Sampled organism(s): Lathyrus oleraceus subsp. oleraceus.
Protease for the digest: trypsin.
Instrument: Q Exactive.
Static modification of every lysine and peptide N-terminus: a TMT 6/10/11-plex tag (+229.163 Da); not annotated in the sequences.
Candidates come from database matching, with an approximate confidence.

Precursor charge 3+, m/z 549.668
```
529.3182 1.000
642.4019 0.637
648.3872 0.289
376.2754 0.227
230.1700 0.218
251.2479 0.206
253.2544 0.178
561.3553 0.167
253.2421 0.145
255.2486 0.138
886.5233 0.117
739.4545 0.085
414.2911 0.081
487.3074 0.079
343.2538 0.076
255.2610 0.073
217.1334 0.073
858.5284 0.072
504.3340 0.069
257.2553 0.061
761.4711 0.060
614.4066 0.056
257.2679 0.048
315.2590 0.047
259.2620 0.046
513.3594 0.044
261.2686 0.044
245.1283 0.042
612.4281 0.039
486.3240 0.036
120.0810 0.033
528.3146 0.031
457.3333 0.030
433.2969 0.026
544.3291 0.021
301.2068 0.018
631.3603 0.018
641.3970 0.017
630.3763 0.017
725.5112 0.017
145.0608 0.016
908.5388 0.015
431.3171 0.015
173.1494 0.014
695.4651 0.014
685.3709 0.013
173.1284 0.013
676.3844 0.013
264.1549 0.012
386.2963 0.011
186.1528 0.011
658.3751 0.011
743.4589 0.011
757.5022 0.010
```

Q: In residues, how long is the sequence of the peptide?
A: 11 residues.

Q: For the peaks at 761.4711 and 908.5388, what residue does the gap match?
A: For a gap of 147.0677, the match is phenylalanine (F), with residue mass 147.0684.

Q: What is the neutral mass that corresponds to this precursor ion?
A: 1645.982 Da. Working: subtract the proton mass 1.00728 from the m/z, then multiply by 3.

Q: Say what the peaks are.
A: 529.3182 is b_3+ | 642.4019 is b_4+ | 648.3872 is y_4+ | 376.2754 is y_1+ | 230.1700 is cleaved tag | 561.3553 is y_3+ | 886.5233 is b_6+ | 739.4545 is b_5+ | 414.2911 is b_2+ | 487.3074 is y_2-NH3+ | 343.2538 is b_1+ | 217.1334 is internal-PF-CO | 858.5284 is a_6+ | 504.3340 is y_2+ | 761.4711 is y_5+ | 614.4066 is a_4+ | 315.2590 is a_1+ | 245.1283 is internal-PF | 486.3240 is y_2-H2O+ | 120.0810 is imm(F) | 544.3291 is y_3-NH3+ | 631.3603 is y_4-NH3+ | 630.3763 is y_4-H2O+ | 145.0608 is internal-SG | 908.5388 is y_6+ | 386.2963 is a_2+ | 743.4589 is y_5-H2O+

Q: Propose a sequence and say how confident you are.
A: IADIPFLSGQK
Certainty: confident, 99%

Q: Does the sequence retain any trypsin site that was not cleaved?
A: No, none.

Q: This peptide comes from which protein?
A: Calnexin homolog (KIW84_051818, A0A9D4WNC7, Pisum sativum), residues 455 to 465.